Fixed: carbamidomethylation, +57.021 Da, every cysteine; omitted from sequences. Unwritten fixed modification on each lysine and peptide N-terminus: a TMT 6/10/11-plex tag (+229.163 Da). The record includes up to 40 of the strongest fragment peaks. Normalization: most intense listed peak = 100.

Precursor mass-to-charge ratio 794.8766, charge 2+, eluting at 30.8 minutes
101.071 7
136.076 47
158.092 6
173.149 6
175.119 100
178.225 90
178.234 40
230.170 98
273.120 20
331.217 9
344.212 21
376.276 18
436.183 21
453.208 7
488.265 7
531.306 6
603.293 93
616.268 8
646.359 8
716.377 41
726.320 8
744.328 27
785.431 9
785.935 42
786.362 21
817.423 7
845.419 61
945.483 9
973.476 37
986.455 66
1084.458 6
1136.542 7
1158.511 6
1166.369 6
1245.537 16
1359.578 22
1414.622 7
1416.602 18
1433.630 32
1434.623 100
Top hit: NSGDLEQYYDR (0.99)
Modified residues: only the fixed ones | Chemical formula: C65[13C]4H102N17[15N]O25 | Mass error: +1.2 ppm | Matched intensity: 65% | Cleavages seen: 9 of 10 | Protein: Adenylate kinase 8 (Ak8, Q68FP8) | Organism: Rattus norvegicus
Annotation:
101.071 7 imm. Q
136.076 47 imm. Y
158.092 6 y1-NH3
173.149 6 ?
175.119 100 y1
178.225 90 ?
178.234 40 ?
230.170 98 tag ion
273.120 20 y2-NH3
331.217 9 ?
344.212 21 b1
376.276 18 ?
436.183 21 y3-NH3
453.208 7 y3
488.265 7 b3
531.306 6 ?
603.293 93 b4
616.268 8 y4
646.359 8 ?
716.377 41 b5
726.320 8 y5-H2O
744.328 27 y5
785.431 9 ?
785.935 42 ?
786.362 21 p-NH3^2
817.423 7 a6
845.419 61 b6
945.483 9 a7
973.476 37 b7
986.455 66 y7
1084.458 6 y8-NH3
1136.542 7 b8
1158.511 6 y9
1166.369 6 ?
1245.537 16 y10
1359.578 22 ?
1414.622 7 b10
1416.602 18 ?
1433.630 32 ?
1434.623 100 ?

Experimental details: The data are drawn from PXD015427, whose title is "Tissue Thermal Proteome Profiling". Sample from Rattus norvegicus. The peptides come from proteins digested with trypsin. Acquisition details: instrument Q Exactive, fragmentation HCD.